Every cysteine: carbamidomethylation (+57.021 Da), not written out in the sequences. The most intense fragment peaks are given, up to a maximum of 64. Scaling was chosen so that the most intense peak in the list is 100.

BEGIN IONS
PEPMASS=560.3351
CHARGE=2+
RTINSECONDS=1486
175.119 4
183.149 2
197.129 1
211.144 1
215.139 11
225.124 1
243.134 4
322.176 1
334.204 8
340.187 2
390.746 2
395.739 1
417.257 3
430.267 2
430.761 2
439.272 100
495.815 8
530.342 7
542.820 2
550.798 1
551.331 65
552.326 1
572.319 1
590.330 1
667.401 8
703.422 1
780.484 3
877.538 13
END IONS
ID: ELPLHLNKR, 99%
Calculated mass: 1118.6560 Da
Matched intensity: 97%
Observed mass: 1118.656 Da
Residues whose order the peaks leave open: N7-K8
Annotation: 175.119 (y1) | 183.149 (int(LP-CO)) | 211.144 (int(LP)) | 215.139 (a2) | 225.124 (b2-H2O) | 243.134 (b2) | 322.176 (b3-H2O) | 334.204 (y5++) | 340.187 (b3) | 390.746 (y6++) | 417.257 (y3) | 430.761 (y7-NH3++) | 439.272 (y7++) | 495.815 (y8++) | 530.342 (y4) | 551.331 (p-H2O++) | 572.319 (b5-H2O) | 590.330 (b5) | 667.401 (y5) | 703.422 (int(PLHLNK)) | 780.484 (y6) | 877.538 (y7)

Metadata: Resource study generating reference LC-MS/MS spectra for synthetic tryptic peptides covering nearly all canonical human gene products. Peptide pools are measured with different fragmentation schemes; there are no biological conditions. Experimental condition: run type: standard. The spectra were recorded with HCD fragmentation. These are synthetic peptides, not a digest.